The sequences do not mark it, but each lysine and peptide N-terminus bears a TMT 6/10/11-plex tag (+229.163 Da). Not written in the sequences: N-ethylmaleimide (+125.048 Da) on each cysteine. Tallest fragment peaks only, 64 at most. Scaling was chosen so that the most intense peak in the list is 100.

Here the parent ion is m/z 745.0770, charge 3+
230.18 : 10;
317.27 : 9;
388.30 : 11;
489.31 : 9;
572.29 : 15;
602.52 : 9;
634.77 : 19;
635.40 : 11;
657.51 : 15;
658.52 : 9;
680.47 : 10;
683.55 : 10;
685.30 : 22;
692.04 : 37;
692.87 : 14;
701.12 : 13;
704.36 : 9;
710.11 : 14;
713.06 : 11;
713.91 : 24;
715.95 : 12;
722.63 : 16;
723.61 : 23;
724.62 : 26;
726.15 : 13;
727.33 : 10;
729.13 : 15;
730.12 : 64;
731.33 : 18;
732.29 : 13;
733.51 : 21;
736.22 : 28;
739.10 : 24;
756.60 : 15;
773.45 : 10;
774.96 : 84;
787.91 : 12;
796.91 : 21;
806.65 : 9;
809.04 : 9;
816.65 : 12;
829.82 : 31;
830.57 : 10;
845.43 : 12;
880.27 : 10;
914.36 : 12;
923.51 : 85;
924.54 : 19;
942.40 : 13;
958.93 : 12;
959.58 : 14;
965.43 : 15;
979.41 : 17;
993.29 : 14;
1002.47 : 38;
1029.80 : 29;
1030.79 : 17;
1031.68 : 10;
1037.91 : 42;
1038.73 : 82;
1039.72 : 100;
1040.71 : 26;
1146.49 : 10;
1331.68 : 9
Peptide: SAPSIPKENFSCLTR
Certainty: confident, 99%
Not ruled out: none in contention
Monoisotopic mass: 2232.1978 Da
Precursor error: +5.1 ppm
Matched intensity: 22%
Bonds covered: 9 of 14
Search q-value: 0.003
Protein match: Malate dehydrogenase, cytoplasmic (Mdh1, P14152)
Location: 143-157
Order not fixed by the main ion series: P3-S4, P6-E8, C12-L13, T14-R15
Ion assignments:
230.18 : 10 <unassigned>;
317.27 : 9 <b1+>;
388.30 : 11 <b2+>;
489.31 : 9 <unassigned>;
572.29 : 15 <b4+>;
602.52 : 9 <unassigned>;
634.77 : 19 <b8++>;
635.40 : 11 <unassigned>;
657.51 : 15 <unassigned>;
658.52 : 9 <unassigned>;
680.47 : 10 <unassigned>;
683.55 : 10 <unassigned>;
685.30 : 22 <b5+>;
692.04 : 37 <b9++>;
692.87 : 14 <unassigned>;
701.12 : 13 <unassigned>;
704.36 : 9 <y5+>;
710.11 : 14 <unassigned>;
713.06 : 11 <unassigned>;
713.91 : 24 <unassigned>;
715.95 : 12 <unassigned>;
722.63 : 16 <unassigned>;
723.61 : 23 <unassigned>;
724.62 : 26 <unassigned>;
726.15 : 13 <unassigned>;
727.33 : 10 <unassigned>;
729.13 : 15 <unassigned>;
730.12 : 64 <unassigned>;
731.33 : 18 <unassigned>;
732.29 : 13 <unassigned>;
733.51 : 21 <unassigned>;
736.22 : 28 <unassigned>;
739.10 : 24 <precursor-H2O+++>;
756.60 : 15 <b10-H2O++>;
773.45 : 10 <unassigned>;
774.96 : 84 <y10++>;
787.91 : 12 <unassigned>;
796.91 : 21 <unassigned>;
806.65 : 9 <unassigned>;
809.04 : 9 <b11++>;
816.65 : 12 <unassigned>;
829.82 : 31 <unassigned>;
830.57 : 10 <unassigned>;
845.43 : 12 <unassigned>;
880.27 : 10 <unassigned>;
914.36 : 12 <unassigned>;
923.51 : 85 <unassigned>;
924.54 : 19 <unassigned>;
942.40 : 13 <unassigned>;
958.93 : 12 <y14++>;
959.58 : 14 <unassigned>;
965.43 : 15 <y7+>;
979.41 : 17 <b13++>;
993.29 : 14 <unassigned>;
1002.47 : 38 <unassigned>;
1029.80 : 29 <unassigned>;
1030.79 : 17 <unassigned>;
1031.68 : 10 <unassigned>;
1037.91 : 42 <unassigned>;
1038.73 : 82 <unassigned>;
1039.72 : 100 <unassigned>;
1040.71 : 26 <unassigned>;
1146.49 : 10 <unassigned>;
1331.68 : 9 <unassigned>

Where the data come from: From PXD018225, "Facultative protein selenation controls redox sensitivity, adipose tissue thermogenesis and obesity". The biological material was derived from Mus musculus. Proteolytic enzyme: trypsin. Measured on LTQ Orbitrap Velos (CID). Expect fragment mass errors of up to 0.5 m/z.